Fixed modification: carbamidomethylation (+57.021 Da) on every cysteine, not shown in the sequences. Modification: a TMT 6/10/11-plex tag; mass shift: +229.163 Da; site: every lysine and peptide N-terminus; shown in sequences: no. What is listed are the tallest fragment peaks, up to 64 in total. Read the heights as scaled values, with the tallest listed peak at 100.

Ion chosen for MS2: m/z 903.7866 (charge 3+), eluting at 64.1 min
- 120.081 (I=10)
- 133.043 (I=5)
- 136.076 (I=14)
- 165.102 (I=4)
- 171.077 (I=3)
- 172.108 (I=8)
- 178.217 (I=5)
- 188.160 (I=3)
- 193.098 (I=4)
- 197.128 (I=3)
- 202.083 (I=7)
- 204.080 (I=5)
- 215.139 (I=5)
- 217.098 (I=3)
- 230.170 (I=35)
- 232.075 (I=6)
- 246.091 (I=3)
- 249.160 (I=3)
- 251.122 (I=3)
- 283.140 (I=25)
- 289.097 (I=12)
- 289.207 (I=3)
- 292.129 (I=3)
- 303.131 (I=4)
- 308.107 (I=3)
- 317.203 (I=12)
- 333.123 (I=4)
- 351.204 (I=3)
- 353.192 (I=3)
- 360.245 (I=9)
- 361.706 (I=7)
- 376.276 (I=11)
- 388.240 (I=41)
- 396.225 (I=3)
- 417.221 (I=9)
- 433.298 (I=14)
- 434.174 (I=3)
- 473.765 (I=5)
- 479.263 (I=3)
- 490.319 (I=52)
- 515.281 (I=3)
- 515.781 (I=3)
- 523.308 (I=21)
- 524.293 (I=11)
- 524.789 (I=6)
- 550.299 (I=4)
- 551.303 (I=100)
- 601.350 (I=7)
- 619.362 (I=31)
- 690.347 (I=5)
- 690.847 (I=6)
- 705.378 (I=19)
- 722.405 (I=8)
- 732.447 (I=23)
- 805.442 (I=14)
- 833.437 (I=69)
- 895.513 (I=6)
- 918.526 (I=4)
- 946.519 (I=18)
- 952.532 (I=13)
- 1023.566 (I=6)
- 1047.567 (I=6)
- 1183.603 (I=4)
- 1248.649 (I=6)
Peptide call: SAYPGQITSNMFCAGYLEGGK (almost certain, 99%)
Molecular formula: C114[13C]8H187N27[15N]2O36S2
Monoisotopic mass: 2708.3344 Da
Precursor mass error: +1.3 ppm
Intensity explained: 85%
Bond coverage: 17 of 20
Protein: Serine protease 1 (PRSS1, P00760)
Neutral mass: 2708.338 Da
Residues the ladder does not order: P4-G5, S9-N10, M11-F12
Annotation:
- 120.081 (I=10) [immonium F]
- 133.043 (I=5) [immonium C(cam)]
- 136.076 (I=14) [immonium Y]
- 165.102 (I=4) [n/a]
- 171.077 (I=3) [n/a]
- 172.108 (I=8) [n/a]
- 178.217 (I=5) [n/a]
- 188.160 (I=3) [n/a]
- 193.098 (I=4) [n/a]
- 197.128 (I=3) [IT-H2O internal]
- 202.083 (I=7) [SN internal]
- 204.080 (I=5) [CA-CO internal]
- 215.139 (I=5) [IT internal]
- 217.098 (I=3) [n/a]
- 230.170 (I=35) [cleaved tag]
- 232.075 (I=6) [CA internal]
- 246.091 (I=3) [NM internal]
- 249.160 (I=3) [n/a]
- 251.122 (I=3) [n/a]
- 283.140 (I=25) [PGQ internal]
- 289.097 (I=12) [CAG internal]
- 289.207 (I=3) [a1+]
- 292.129 (I=3) [AGY internal]
- 303.131 (I=4) [TSN internal]
- 308.107 (I=3) [FC internal]
- 317.203 (I=12) [b1+]
- 333.123 (I=4) [SNM internal]
- 351.204 (I=3) [n/a]
- 353.192 (I=3) [n/a]
- 360.245 (I=9) [a2+]
- 361.706 (I=7) [n/a]
- 376.276 (I=11) [y1+]
- 388.240 (I=41) [b2+]
- 396.225 (I=3) [PGQI internal]
- 417.221 (I=9) [n/a]
- 433.298 (I=14) [y2+]
- 434.174 (I=3) [TSNM internal]
- 473.765 (I=5) [n/a]
- 479.263 (I=3) [n/a]
- 490.319 (I=52) [y3+]
- 515.281 (I=3) [n/a]
- 515.781 (I=3) [n/a]
- 523.308 (I=21) [a3+]
- 524.293 (I=11) [n/a]
- 524.789 (I=6) [n/a]
- 550.299 (I=4) [n/a]
- 551.303 (I=100) [b3+]
- 601.350 (I=7) [y4-H2O+]
- 619.362 (I=31) [y4+]
- 690.347 (I=5) [n/a]
- 690.847 (I=6) [n/a]
- 705.378 (I=19) [b5+]
- 722.405 (I=8) [n/a]
- 732.447 (I=23) [y5+]
- 805.442 (I=14) [a6+]
- 833.437 (I=69) [b6+]
- 895.513 (I=6) [y6+]
- 918.526 (I=4) [a7+]
- 946.519 (I=18) [b7+]
- 952.532 (I=13) [y7+]
- 1023.566 (I=6) [y8+]
- 1047.567 (I=6) [b8+]
- 1183.603 (I=4) [y9+]
- 1248.649 (I=6) [b10+]

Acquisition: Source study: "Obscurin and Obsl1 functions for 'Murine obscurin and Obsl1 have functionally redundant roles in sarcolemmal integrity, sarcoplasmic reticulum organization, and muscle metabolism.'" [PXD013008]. Origin (species): Mus musculus. The sample was digested using trypsin. For these measurements the instrument was LTQ Orbitrap Elite and fragmentation was done by HCD.